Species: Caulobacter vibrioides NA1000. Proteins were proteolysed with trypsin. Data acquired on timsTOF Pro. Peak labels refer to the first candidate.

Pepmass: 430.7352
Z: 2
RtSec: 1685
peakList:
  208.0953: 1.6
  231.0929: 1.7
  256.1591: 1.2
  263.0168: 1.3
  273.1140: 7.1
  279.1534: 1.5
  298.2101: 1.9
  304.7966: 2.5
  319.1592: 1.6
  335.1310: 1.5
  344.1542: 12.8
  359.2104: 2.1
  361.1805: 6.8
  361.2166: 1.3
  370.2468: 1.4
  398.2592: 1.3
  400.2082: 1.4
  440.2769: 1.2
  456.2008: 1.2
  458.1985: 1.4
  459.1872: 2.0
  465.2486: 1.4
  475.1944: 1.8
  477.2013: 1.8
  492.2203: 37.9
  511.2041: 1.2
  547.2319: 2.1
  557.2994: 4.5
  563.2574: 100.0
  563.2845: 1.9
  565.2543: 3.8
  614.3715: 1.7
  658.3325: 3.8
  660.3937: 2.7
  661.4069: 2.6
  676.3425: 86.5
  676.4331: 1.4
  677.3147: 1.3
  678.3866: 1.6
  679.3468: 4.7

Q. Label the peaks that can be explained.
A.
y2-NH3	273.1140
b3	298.2101
y3-NH3	344.1542
y3	361.1805
y4-NH3	475.1944
y4	492.2203
y5	563.2574
y6-H2O	658.3325
y6	676.3425

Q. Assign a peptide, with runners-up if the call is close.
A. ALLAMADR (confidence 0.99)

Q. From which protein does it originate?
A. Aminotransferase class I family protein (CCNA_02244, A0A0H3C9C3), residues 211 to 218.

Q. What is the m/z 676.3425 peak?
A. m/z: 676.3425 | Ion: y6 | Description: the last 6 residues (LAMADR), charge 1+

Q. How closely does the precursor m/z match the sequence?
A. Calculated m/z 430.7366 implies an error of -3.2 ppm.